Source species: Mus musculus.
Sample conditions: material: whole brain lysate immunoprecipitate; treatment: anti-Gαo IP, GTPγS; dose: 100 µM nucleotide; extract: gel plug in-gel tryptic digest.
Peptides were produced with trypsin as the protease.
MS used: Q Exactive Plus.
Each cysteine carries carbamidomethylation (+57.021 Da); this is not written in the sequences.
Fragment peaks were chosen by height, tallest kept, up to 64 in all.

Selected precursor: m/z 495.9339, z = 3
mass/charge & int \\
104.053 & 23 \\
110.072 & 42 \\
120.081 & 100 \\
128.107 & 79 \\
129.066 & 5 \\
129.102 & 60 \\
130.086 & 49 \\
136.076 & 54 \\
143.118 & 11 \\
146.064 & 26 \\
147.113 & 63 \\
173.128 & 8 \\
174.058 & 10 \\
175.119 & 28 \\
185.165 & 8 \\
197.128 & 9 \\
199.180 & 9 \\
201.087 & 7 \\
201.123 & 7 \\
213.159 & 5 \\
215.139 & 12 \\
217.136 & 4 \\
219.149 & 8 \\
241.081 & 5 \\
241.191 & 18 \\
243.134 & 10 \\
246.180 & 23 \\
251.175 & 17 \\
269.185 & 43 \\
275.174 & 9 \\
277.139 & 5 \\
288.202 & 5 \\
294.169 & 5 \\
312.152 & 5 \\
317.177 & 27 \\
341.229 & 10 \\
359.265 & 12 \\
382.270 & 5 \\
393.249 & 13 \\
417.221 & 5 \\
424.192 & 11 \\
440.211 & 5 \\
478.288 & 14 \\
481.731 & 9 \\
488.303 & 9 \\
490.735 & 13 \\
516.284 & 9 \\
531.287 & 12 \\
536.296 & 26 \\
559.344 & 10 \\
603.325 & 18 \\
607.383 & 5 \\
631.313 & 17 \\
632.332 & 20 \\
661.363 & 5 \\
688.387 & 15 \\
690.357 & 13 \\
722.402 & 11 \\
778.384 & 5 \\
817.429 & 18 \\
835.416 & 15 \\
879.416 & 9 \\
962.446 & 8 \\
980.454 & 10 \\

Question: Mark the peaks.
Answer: 147.113 y1 +K, 246.180 y2 +V, 393.249 y3 +F, 197.128 y3²⁺, 607.383 y5 +TI, 722.402 y6 +D, 294.169 b2 +HR, 536.296 b4 +LE, 317.177 b5²⁺ +P, 879.416 b7 +MD, 440.211 b7²⁺, 980.454 b8 +T, 490.735 b8²⁺, 129.102 y1-H2O, 130.086 y1-NH3, 277.139 b2-NH3, 962.446 b8-H2O, 481.731 b8-H2O²⁺, 215.139 internal TI, 243.134 internal LE, 104.053 imm M, 110.072 imm H, 120.081 imm F

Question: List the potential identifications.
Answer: HRLEPMDTIFVK [0.99]